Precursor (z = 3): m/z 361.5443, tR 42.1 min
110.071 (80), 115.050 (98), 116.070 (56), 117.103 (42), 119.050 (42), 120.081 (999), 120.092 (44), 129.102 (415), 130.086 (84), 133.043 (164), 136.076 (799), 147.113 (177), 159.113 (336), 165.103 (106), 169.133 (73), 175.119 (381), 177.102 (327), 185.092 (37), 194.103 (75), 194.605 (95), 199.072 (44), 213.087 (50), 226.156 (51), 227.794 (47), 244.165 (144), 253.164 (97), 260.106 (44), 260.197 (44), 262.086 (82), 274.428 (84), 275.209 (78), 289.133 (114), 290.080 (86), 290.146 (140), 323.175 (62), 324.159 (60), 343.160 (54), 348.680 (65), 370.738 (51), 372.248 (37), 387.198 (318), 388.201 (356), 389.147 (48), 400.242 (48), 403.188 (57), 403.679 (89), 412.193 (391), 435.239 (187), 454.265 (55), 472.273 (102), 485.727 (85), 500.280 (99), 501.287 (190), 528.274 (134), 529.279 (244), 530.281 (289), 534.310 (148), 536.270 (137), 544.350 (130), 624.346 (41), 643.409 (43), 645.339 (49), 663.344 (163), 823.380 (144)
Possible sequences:
1) VQDPVTAKPK | fairly confident
PTMs: none
Calculated mass: 1081.6132 Da
Precursor error: -1.9 ppm
Intensity explained: 12%
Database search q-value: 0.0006
Order not fixed by the main ion series: V1-D3, T6-K8
Ions assigned: y1 +K 147.11; y2 +P 244.17; y5 +TAK 544.35; y6 +V 643.41; y7++ +P 370.74; b3 +VQD 343.16; y1-H2O 129.10; y1-NH3 130.09; y2-H2O 226.16

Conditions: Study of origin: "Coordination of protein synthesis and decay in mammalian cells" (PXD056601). The sample originates from Mus musculus. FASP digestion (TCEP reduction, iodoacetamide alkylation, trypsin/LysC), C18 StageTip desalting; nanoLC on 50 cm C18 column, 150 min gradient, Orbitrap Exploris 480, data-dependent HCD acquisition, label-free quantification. For digestion, trypsin was used. Data were collected with HCD fragmentation on Orbitrap Exploris 480.